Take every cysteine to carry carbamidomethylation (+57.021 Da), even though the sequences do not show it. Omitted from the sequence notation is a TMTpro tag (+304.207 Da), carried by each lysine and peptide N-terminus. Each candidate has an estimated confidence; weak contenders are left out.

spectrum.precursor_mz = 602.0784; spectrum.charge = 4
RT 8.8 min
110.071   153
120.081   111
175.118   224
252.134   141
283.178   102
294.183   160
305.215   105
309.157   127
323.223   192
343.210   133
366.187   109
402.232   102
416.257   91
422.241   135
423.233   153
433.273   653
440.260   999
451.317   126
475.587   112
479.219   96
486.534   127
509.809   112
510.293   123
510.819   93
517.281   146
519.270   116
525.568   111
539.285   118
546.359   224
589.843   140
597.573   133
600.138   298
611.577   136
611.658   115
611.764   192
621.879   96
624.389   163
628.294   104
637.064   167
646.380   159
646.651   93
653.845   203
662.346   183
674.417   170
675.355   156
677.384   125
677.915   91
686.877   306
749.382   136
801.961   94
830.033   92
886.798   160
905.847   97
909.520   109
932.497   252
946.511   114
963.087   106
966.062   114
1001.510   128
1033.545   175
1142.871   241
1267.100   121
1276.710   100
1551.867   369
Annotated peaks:
y1 +R 175.12
y3 +PA 343.21
y4 +P 440.26
y6 +AL 624.39
y14++ 686.88
b1 +Q 433.27
b2 +L 546.36
b3 +Q 674.42
b5 +EE 932.50
b6 +T 1033.55
y4-NH3 423.23
precursor-H2O++++ 597.57
int PPG 252.13
int PPGG 309.16
int PGGPL 422.24
intact tag 305.22
Interpretation: QLQEETPPGGPLTEALPPAR (0.90)
Modified residues: only the fixed ones; Theoretical neutral mass: 2404.2923 Da; Error: -3.2 ppm; Explained intensity: 39%; Bonds covered: 9 of 19; Source protein: NADH dehydrogenase [ubiquinone] 1 beta subcomplex subunit 9 (NDUFB9, Q9Y6M9); Location: 139-158; Protein's organism: Homo sapiens; Measured neutral mass: 2404.284 Da; Order not fixed by the main ion series: P7-E14, A15-L16, P18-A19

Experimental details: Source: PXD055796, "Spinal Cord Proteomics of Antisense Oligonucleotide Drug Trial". The origin of the sample is Homo sapiens. Experimental condition: run type: fraction series; material: spinal cord tissue; extract: high-pH reversed-phase peptide fraction; fraction: 58. Proteins were digested with trypsin. Run on Orbitrap Astral, fragmented with HCD.